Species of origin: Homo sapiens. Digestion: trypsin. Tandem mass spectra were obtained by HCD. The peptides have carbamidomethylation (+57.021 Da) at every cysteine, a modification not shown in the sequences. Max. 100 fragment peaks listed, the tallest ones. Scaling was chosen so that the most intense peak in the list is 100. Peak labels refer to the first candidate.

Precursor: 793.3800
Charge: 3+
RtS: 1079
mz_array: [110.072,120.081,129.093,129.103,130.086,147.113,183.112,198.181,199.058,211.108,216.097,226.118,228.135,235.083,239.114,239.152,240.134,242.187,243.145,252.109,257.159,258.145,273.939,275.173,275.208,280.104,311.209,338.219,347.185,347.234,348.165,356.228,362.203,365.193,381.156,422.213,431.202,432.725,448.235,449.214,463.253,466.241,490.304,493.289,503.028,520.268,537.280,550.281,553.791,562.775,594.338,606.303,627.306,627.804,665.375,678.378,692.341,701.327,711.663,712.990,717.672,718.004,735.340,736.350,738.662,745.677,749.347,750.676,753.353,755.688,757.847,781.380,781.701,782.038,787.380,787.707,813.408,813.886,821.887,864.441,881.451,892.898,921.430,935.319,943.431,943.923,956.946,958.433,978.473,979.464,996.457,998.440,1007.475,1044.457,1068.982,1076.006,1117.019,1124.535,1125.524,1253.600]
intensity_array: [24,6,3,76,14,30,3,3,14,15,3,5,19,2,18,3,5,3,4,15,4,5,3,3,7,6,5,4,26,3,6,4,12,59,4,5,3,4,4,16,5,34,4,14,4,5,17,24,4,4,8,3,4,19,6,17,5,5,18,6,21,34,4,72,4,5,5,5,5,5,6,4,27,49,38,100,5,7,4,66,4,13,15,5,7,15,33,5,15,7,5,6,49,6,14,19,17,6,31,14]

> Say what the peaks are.
147.113  y1
275.173  y2
362.203  y3
463.253  y4
550.281  y5
736.350  y7
864.441  y8
432.725  y8 2+
978.473  y9
627.804  y11 2+
749.347  y13 2+
892.898  y16 2+
943.431  y17 2+
1068.982  y19 2+
712.990  y19 3+
1125.524  y20 2+
242.187  b2
356.228  b3
493.289  b4
594.338  b5
665.375  b6
881.451  b8
1124.535  b10
562.775  b10 2+
1253.600  b11
757.847  b13 2+
821.887  b14 2+
958.433  b17 2+
129.103  y1-H2O
130.086  y1-NH3
257.159  y2-H2O
258.145  y2-NH3
1117.019  y20-NH3 2+
338.219  b3-H2O
787.380  parent-H2O 3+
787.707  parent-NH3 3+
216.097  SQ internal
228.135  IN internal
239.114  HT internal
243.145  NK internal
252.109  NH internal
365.193  INH internal
466.241  INHT internal
110.072  immonium H
120.081  immonium F

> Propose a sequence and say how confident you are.
- KINHTASENEEFNKGESTSQK (confidence 0.99)